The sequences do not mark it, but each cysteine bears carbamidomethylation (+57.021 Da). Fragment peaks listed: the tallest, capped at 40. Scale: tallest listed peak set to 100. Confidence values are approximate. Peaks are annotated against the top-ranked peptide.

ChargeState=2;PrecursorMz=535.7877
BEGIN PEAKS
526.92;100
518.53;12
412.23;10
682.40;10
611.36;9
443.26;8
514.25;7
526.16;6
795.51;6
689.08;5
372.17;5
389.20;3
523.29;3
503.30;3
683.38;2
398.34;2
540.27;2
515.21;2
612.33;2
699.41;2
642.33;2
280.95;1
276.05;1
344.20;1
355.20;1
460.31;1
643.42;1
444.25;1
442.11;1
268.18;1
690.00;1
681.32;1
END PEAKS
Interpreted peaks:
526.92 → precursor-H2O++
412.23 → y4
682.40 → y7
611.36 → y6
443.26 → b4-NH3
514.25 → b5-NH3
795.51 → y8
372.17 → b3-NH3
389.20 → b3
523.29 → y5-NH3
503.30 → a5
683.38 → y7 13C
515.21 → b5-NH3 13C
612.33 → y6 13C
444.25 → b4-NH3 13C
268.18 → y2
Suggested sequence: QFIAAQGSSR(+6) (99%)
PTMs: a heavy SILAC label on R10; Theoretical neutral mass: 1069.5612 Da; Intensity explained: 81%; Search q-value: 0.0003; From protein: Bifunctional glutamate/proline--tRNA ligase (EPRS1, P07814); Location: 473-482

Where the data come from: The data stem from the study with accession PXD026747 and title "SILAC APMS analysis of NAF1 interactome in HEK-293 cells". Organism(s): Homo sapiens. Sample details: strain: Flp-In T-REx 293; material: cells; time: 3 h induction. Digestion was done with trypsin. Spectrometer: LTQ Orbitrap Elite. Fragment masses are of low resolution, good to about 0.5 m/z.